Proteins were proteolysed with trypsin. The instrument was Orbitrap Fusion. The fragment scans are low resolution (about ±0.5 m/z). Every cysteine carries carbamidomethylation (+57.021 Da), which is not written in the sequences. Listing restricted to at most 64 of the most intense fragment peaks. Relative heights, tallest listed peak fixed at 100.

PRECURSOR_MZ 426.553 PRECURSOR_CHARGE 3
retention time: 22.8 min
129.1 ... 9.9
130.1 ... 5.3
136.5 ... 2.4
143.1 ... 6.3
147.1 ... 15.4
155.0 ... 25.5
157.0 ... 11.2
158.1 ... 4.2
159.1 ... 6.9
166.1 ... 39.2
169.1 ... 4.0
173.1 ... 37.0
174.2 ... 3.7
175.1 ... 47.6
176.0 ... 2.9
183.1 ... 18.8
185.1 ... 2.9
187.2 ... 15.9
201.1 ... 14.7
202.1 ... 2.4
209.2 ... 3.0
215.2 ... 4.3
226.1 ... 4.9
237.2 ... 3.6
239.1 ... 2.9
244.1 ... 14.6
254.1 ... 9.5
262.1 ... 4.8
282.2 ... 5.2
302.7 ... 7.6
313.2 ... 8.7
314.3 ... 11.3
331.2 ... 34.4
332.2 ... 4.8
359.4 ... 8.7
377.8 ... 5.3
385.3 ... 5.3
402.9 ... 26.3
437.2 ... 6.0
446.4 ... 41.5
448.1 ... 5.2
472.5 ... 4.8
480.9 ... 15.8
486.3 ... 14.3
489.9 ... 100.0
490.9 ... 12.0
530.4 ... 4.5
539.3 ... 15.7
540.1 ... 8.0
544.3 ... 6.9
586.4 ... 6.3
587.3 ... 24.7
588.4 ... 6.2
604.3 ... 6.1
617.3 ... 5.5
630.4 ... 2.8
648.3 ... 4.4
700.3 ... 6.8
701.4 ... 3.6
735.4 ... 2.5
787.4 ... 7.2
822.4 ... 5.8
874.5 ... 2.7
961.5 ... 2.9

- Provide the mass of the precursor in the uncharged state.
  1276.637 Da, which is the difference m/z − 1.00728 multiplied by 3.

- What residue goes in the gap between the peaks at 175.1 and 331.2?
  gap=156.1; residue=arginine (R); residue mass=156.1

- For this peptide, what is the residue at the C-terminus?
  Arginine (R).

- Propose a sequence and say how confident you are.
  EAVSSSLTGDRR
Posterior probability: 99%

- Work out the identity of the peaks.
  489.9 y9++ | 175.1 y1 | 446.4 y3 or y8++ | 166.1 y2++ | 173.1 a2 | 331.2 y2 | 402.9 y7++ | 587.3 y5-NH3 | 183.1 b2-H2O | 480.9 y9-H2O++ | 539.3 y10++ | 201.1 b2 | 486.3 y4-NH3 | 314.3 y2-NH3 | 157.0 y1-H2O | 313.2 y2-H2O | 359.4 y6++ | 588.4 y5-NH3 M+1 | 604.3 y5 | 282.2 b3-H2O

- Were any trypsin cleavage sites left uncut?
  Yes, 1: after R11.